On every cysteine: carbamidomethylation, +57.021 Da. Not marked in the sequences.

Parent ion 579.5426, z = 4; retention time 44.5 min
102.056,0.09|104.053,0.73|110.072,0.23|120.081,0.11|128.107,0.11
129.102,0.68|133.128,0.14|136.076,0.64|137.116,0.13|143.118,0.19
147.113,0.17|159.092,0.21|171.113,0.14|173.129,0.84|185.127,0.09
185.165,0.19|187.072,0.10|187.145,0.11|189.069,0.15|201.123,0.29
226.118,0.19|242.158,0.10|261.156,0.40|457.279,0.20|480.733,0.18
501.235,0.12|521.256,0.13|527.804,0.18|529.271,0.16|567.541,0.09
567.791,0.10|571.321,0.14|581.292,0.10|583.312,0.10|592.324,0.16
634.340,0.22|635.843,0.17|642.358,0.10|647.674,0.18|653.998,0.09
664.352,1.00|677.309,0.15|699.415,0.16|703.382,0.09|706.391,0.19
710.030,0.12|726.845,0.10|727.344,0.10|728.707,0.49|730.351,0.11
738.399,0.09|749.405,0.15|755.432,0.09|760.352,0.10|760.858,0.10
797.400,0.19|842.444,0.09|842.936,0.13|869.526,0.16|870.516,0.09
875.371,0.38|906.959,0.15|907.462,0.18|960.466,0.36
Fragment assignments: 102.056 is immonium E | 104.053 is immonium M | 129.102 is y1-18 | 143.118 is internal-GL-28 | 147.113 is y1 | 159.092 is immonium W | 171.113 is internal-GL | 187.072 is internal-EG | 189.069 is b2 | 261.156 is y2 | 457.279 is y4 | 527.804 is y10^2+ | 571.321 is y5 | 592.324 is y11^2+ | 635.843 is y12^2+ | 647.674 is y19^3+ | 664.352 is y13^2+ | 699.415 is y6 | 728.707 is y21^3+ | 749.405 is y15^2+ | 842.444 is y17^2+ | 869.526 is y8 | 875.371 is b8 | 906.959 is y18^2+ | 907.462 is y18^2+ iso1
Peptide: MGWKEGEGLGSEGQGIKNPVNK
Confidence: very high
PTMs: none; Elemental formula: C99H159N29O33S; Share of listed intensity explained: 50%; Source protein: SURP and G-patch domain-containing protein 1 (SUGP1, Q8IWZ8)

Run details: The sample was sourced from Homo sapiens. Experimental condition: extract: whole proteome; method: triplex SILAC (light/medium/heavy), basic reversed-phase fractionation, Q Exactive; silac mix: light DMSO, medium lenalidomide 1 uM, heavy lenalidomide 10 uM; fraction: 02. Proteolytic enzyme: trypsin. The fragments were produced by HCD.